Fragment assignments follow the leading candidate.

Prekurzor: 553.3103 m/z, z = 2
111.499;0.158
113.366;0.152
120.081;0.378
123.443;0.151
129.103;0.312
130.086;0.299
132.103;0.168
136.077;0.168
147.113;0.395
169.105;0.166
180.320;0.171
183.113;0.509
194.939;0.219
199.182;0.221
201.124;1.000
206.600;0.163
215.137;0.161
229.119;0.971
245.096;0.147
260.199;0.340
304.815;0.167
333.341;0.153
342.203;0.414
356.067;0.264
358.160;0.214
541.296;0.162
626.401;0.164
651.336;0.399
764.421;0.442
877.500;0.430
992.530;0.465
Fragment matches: {"201.124": "a2", "229.119": "b2", "992.530": "y8", "764.421": "y6", "877.500": "y7", "342.203": "b3", "651.336": "y5", "147.113": "y1", "120.081": "immonium F", "260.199": "y2", "129.103": "y1-H2O", "130.086": "y1-NH3", "358.160": "internal-LED"}
Rank 1: LDLLEDFLK
Certainty: 0.99
Modified residues: none | Explained intensity: 64% | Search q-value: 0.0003 | Organism: Bacillus subtilis | Neutral mass: 1104.606 Da

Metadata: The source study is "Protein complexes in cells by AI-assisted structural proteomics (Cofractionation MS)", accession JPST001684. Sample origin: Bacillus subtilis subsp. subtilis str. 168. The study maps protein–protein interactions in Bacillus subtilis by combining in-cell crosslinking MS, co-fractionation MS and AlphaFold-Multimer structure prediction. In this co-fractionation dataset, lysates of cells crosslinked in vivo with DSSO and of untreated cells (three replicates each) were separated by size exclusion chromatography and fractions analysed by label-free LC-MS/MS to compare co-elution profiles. Sample conditions: strain: 168. Digestion: trypsin. Acquisition was done on Q Exactive.